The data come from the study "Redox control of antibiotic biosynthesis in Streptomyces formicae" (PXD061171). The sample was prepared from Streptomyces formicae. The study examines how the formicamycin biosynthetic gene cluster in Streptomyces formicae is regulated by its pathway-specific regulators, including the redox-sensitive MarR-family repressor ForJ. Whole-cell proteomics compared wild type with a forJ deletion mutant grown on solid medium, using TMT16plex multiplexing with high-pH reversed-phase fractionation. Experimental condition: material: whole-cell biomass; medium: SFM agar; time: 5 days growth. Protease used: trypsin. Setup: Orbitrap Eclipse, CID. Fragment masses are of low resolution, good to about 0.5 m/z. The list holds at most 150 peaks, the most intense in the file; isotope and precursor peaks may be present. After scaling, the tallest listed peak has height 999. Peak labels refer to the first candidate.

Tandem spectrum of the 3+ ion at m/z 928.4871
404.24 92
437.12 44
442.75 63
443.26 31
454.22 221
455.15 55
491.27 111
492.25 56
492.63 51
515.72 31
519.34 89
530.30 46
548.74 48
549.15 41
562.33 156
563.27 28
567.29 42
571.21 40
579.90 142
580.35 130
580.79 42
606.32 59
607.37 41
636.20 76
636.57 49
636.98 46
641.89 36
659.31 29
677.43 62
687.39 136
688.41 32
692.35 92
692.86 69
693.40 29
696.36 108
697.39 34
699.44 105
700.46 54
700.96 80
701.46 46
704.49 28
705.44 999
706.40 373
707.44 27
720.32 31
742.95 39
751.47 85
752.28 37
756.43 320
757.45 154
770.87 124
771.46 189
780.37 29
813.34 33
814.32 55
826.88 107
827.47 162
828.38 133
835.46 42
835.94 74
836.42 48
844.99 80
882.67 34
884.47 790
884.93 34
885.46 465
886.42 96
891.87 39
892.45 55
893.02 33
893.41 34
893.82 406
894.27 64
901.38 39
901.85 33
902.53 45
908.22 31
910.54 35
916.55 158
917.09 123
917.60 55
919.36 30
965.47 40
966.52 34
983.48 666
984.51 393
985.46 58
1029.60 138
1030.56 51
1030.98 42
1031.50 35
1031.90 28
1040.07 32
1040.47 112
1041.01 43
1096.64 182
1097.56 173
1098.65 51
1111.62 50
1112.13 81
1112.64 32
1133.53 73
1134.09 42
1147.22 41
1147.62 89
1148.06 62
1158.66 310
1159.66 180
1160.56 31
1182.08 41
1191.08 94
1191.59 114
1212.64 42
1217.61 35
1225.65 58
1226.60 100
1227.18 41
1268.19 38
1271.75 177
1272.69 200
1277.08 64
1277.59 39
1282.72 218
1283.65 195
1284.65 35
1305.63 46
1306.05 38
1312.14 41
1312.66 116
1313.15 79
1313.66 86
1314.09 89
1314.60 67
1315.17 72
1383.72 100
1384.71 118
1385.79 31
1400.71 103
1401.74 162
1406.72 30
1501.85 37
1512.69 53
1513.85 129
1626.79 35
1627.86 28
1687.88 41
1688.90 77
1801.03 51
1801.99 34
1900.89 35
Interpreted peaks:
404.24  y4
491.27  y5
562.33  y6
699.44  y7
756.43  y8
827.47  y9
884.47  y10
983.48  y11
1096.64  y12
1225.65  y13
1282.72  y14
641.89  y14 2+
1383.72  y15
692.35  y15 2+
1512.69  y16
1040.47  y21 2+
519.34  b2
606.32  b3
705.44  b4
916.55  b6
1029.60  b7
1158.66  b8
1271.75  b9
1400.71  b10
700.96  b10 2+
1501.85  b11
751.47  b11 2+
1687.88  b13
1801.03  b14
1111.62  b19 2+
1147.22  b20 2+
1226.60  b22 2+
687.39  b4-H2O
770.87  b12-H2O 2+
579.90  b8 2+ or y18-H2O 3+
1191.08  y24 2+ or b21 2+
563.27  y6 M+1
688.41  b4-H2O M+1
700.46  y7 M+1
706.40  b4 M+1
757.45  y8 M+1
984.51  y11 M+1
1030.56  b7 M+1
1159.66  b8 M+1
1283.65  y14 M+1
1801.99  b14 M+1
Leading candidate: [TMTpro]-VDSVPNLEIETGEIVGAGHASATGR
Match confidence: almost certain
Formula: C112[13C]7H196N32[15N]2O42 | Mass error: -1.0 ppm | Backbone bonds with an ion: 20 of 24 | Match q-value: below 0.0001 | Residues the ladder does not order: V1-D2, P5-N6, T23-R25